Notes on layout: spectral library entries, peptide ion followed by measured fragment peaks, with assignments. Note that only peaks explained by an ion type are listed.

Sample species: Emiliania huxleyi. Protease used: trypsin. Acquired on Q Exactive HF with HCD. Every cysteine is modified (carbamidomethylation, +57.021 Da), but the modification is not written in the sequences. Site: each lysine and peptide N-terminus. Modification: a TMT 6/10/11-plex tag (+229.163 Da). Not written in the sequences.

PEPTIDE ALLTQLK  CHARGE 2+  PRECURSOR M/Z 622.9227
[230.170:100] <whole tag>; [273.213:17] <a1>; [301.208:32] <b1>; [359.249:2] <y1-17>;
[376.276:54] <y1>; [386.297:7] <a2>; [414.292:23] <b2>; [489.360:8] <y2>;
[499.380:2] <a3>; [527.376:10] <b3>; [610.412:2] <b4-18>; [617.419:3] <y3>;
[628.423:4] <b4>; [718.467:4] <y4>; [756.482:4] <b5>; [831.550:4] <y5>;
[944.634:3] <y6>
How sure: 0.99

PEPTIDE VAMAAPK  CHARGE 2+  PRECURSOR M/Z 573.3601
[203.085:2] <AM internal>; [230.170:100] <whole tag>; [274.122:2] <AMA internal>; [301.244:24] <a1>;
[329.239:28] <b1>; [372.281:3] <a2>; [376.276:19] <y1>; [400.276:26] <b2>;
[455.318:1] <y2-18>; [473.329:62] <y2>; [503.322:3] <a3>; [531.317:18] <b3>;
[544.366:5] <y3>; [602.354:22] <b4>; [615.403:3] <y4>; [645.395:2] <a5>;
[673.390:11] <b5>; [746.443:2] <y5>; [817.481:4] <y6>
How sure: 0.99

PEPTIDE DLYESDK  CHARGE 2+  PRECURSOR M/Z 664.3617
[136.076:7] <immonium Y>; [230.170:100] <whole tag>; [317.203:2] <a1>; [345.197:60] <b1>;
[359.250:2] <y1-17>; [376.276:56] <y1>; [430.286:12] <a2>; [458.281:20] <b2>;
[491.303:3] <y2>; [578.335:11] <y3>; [593.351:7] <a3>; [621.345:10] <b3>;
[707.377:3] <y4>; [722.392:3] <a4>; [750.388:7] <b4>; [837.421:2] <b5>;
[870.441:5] <y5>; [952.446:10] <b6>; [983.526:6] <y6>
How sure: 0.99

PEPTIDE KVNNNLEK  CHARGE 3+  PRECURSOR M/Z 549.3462
[230.170:100] <whole tag>; [294.218:10] <b1(2+)>; [343.752:3] <b2(2+)>; [376.276:26] <y1>;
[400.773:6] <b3(2+)>; [457.795:8] <b4(2+)>; [487.308:3] <y2-18>; [505.318:10] <y2>;
[514.817:12] <b5(2+)>; [543.670:5] <precursor-17(3+)>; [559.434:2] <a1>; [571.359:2] <b6(2+)>;
[587.428:4] <b1>; [618.402:4] <y3>; [635.880:3] <b7(2+)>; [960.533:2] <y6>;
[1059.601:2] <y7>
How sure: 0.99

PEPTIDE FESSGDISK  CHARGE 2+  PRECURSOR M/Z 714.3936
[120.081:2] <immonium F>; [230.170:100] <whole tag>; [349.244:9] <a1>; [376.276:20] <y1>;
[377.239:12] <b1>; [463.308:11] <y2>; [478.287:6] <a2>; [506.282:12] <b2>;
[565.318:1] <a3>; [576.392:17] <y3>; [593.314:5] <b3>; [680.345:2] <b4>;
[705.387:1] <precursor-18(2+)>; [748.440:2] <y5>; [835.471:2] <y6>; [852.394:17] <b6>;
[922.505:4] <y7>; [965.478:4] <b7>; [1051.550:3] <y8>
How sure: 0.99

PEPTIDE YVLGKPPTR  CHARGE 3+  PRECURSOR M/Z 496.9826
[112.087:6] <immonium R-17>; [136.076:11] <immonium Y>; [157.108:4] <y1-18>; [158.093:14] <y1-17>;
[175.119:68] <y1>; [230.170:100] <whole tag>; [356.193:2] <y3-17>; [365.239:8] <a1>;
[393.234:16] <b1>; [453.246:7] <y4-17>; [470.273:10] <y4>; [492.302:11] <b2>;
[510.337:21] <b5(2+)>; [528.371:3] <LGK internal>; [548.857:3] <y8(2+)>; [605.386:4] <b3>;
[662.408:3] <b4>; [884.553:3] <y6>; [997.636:2] <y7>
How sure: 0.99